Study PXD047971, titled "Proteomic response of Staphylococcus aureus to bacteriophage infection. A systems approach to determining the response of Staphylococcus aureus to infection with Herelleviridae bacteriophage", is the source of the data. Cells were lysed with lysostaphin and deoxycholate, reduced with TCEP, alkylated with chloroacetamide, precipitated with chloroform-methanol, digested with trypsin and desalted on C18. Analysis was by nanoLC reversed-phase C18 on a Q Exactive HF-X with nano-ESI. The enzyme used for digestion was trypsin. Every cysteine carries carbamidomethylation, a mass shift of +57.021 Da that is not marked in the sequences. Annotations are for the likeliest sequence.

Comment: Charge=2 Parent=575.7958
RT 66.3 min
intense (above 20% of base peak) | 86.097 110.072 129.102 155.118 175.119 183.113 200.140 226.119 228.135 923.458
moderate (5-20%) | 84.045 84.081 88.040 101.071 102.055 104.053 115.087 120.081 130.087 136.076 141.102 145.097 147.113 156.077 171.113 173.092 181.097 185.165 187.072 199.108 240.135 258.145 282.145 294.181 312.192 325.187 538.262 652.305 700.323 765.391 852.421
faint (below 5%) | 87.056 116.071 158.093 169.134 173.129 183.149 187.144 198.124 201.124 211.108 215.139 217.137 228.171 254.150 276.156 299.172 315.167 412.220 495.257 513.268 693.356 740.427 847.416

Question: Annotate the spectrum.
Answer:
- L/I immonium, 86.097
- a2, 200.140
- y8, 923.458
- y1, 175.119
- b2, 228.135
- internal SL-H2O, 183.113
- y7, 852.421
- y5, 652.305
- F immonium, 120.081
- E-H2O immonium, 84.045
- b3-NH3, 282.145
- y6, 765.391
- y4, 538.262
- E immonium, 102.055
- b3, 299.172
- internal SL, 201.124
- y1-NH3, 158.093
- a1, 87.056
- b2-NH3, 211.108
- internal SL-CO, 173.129
- internal SLN, 315.167

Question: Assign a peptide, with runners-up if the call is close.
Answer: NIASLNSFER [99%]